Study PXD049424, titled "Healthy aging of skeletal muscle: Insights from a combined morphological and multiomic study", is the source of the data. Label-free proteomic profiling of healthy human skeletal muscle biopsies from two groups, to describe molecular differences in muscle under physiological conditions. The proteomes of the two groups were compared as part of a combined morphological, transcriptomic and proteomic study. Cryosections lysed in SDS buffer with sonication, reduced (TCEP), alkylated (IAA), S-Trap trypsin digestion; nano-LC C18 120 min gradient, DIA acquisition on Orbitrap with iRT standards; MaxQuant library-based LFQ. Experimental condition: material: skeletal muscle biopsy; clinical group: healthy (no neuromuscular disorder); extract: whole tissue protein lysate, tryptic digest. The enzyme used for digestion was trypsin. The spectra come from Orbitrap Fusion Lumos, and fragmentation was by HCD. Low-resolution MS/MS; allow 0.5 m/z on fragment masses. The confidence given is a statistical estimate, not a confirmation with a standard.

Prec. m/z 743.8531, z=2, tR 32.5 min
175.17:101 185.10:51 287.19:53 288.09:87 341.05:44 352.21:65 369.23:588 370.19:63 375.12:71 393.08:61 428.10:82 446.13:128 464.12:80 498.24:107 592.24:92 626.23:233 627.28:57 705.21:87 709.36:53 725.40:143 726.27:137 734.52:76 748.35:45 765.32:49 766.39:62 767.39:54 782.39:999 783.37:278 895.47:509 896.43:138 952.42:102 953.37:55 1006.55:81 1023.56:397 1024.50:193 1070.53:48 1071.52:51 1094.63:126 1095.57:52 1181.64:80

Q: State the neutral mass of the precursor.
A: 1485.692 Da = 2 × (m/z − 1.00728).

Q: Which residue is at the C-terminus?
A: It is arginine (R).

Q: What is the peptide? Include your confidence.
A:
1. DSCSAQLGVQEPPR [almost certain, 99%]

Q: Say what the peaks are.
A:
y1 175.17
y3 369.23
y4 498.24
y5 626.23
y6 725.40
y7 782.39
y8 895.47
y9 1023.56
y10 1094.63
y11 1181.64
b4 393.08
b5 464.12
b6 592.24
b7 705.21
y3-NH3 352.21
y7-NH3 765.32
y9-NH3 1006.55
b2-H2O 185.10
b3-H2O 288.09
b4-H2O 375.12
b5-H2O 446.13
y3 13C 370.19
y5 13C 627.28
y7 13C 783.37
y8 13C 896.43
y9 13C 1024.50
y10 13C 1095.57

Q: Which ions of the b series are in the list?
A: b4, b5, b6 and b7.

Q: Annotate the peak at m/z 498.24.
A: The peak at m/z 498.24 comes from y4, that is, the last 4 residues (EPPR), charge 1+.

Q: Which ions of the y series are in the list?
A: y1, y3, y4, y5, y6, y7, y8, y9, y10 and y11.